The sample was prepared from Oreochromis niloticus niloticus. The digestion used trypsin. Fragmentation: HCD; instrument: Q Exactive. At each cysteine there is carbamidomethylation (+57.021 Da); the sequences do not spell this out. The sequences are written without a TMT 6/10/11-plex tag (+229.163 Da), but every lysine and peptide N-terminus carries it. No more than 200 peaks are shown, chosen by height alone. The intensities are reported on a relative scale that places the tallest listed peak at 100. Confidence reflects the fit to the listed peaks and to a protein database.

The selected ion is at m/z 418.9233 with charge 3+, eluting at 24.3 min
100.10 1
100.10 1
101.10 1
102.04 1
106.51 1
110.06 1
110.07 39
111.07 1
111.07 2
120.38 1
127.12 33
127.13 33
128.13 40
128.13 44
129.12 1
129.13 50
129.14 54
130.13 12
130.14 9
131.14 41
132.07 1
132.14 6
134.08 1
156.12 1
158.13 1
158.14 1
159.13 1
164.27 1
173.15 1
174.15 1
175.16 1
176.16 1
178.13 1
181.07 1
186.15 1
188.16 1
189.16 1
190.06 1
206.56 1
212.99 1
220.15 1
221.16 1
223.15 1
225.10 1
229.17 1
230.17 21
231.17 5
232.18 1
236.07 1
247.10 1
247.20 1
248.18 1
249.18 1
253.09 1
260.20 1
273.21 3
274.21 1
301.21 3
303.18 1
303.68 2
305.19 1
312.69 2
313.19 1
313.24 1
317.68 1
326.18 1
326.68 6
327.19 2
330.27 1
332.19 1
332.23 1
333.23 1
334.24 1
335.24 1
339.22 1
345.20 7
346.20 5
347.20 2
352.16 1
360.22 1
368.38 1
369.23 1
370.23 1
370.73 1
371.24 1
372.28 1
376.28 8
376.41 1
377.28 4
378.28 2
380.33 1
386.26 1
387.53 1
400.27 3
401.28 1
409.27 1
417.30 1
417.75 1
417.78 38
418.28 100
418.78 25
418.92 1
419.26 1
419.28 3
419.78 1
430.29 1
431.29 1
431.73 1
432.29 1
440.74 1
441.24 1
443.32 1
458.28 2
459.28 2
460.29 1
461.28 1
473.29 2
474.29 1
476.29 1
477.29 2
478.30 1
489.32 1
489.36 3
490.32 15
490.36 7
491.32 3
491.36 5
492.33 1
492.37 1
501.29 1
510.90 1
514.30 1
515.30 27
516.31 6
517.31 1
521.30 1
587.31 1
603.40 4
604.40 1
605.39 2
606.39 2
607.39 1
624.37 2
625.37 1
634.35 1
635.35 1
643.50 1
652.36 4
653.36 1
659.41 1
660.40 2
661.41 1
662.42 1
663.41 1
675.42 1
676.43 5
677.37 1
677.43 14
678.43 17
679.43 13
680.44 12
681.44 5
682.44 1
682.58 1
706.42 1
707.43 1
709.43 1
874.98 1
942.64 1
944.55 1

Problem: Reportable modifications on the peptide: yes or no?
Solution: No modification to report.

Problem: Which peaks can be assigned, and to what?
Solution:
- 110.07: Imm-H
- 111.07: Imm-H M+1
- 127.12: reporter
- 127.13: reporter
- 128.13: reporter
- 128.13: reporter
- 129.13: reporter
- 129.14: reporter
- 130.13: reporter
- 130.14: reporter
- 131.14: reporter
- 132.14: reporter M+1
- 225.10: int DH-CO
- 230.17: tag ion
- 231.17: tag ion M+1
- 232.18: tag ion M+2
- 253.09: int DH
- 273.21: a1
- 274.21: a1 M+1
- 301.21: b1
- 317.68: b4-H2O(2+)
- 326.68: b4(2+)
- 327.19: b4(2+) M+1
- 352.16: int VDH
- 370.73: y4(2+)
- 371.24: y4(2+) M+1
- 372.28: a2
- 376.28: y1
- 377.28: y1 M+1
- 378.28: y1 M+2
- 400.27: b2
- 401.28: b2 M+1
- 418.92: prec(3+)
- 419.26: prec(3+) M+1
- 431.73: b6-NH3(2+)
- 473.29: y2-NH3
- 474.29: y2-NH3 M+1
- 490.32: y2
- 491.32: y2 M+1
- 492.33: y2 M+2
- 515.30: b3
- 516.31: b3 M+1
- 517.31: b3 M+2
- 603.40: y3
- 604.40: y3 M+1
- 624.37: a4
- 625.37: a4 M+1
- 634.35: b4-H2O
- 635.35: b4-H2O M+1
- 652.36: b4
- 653.36: b4 M+1

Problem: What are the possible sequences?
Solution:
1. AVDHINK (0.99)

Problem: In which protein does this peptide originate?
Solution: phosphopyruvate hydratase (ENO1, A0A669E8K2), residues 84 to 90.

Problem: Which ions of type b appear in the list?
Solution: b1, b2, b3 and b4.